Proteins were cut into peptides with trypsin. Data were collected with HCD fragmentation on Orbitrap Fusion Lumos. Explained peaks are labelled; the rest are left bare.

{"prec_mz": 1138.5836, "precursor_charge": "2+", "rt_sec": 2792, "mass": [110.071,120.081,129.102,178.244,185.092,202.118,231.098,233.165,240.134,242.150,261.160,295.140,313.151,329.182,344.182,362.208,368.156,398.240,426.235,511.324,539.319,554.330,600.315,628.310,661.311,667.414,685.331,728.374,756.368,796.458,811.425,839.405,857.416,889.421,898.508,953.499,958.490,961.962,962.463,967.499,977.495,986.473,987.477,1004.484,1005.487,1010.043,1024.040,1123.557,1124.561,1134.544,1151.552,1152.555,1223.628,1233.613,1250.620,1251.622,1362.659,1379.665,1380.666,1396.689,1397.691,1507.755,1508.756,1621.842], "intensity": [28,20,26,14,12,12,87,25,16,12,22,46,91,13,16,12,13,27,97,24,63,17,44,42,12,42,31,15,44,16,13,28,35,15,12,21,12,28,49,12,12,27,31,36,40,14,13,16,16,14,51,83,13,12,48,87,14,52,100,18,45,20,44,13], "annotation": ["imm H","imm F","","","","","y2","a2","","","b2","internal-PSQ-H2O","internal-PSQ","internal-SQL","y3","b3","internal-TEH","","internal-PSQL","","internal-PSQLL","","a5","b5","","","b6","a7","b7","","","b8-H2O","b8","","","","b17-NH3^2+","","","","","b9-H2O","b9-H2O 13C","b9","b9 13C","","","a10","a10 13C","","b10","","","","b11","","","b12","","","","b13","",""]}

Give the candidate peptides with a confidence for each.
FLTEHGATFFVEKPSQLLPD
Conf.: almost certain, 99%

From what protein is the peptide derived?
phosphoglycolate phosphatase (CTM59_00980, A0A2M8TLD9), residues 195 to 214 (not unique: other genes encoding it, 10).

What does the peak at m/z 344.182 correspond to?
The ion at m/z 344.182 is y3, corresponding to the last 3 residues (LPD), charge 1+.

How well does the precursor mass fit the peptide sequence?
Theoretical m/z = 1138.5835, thus error = +0.1 ppm.

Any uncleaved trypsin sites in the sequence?
No, none.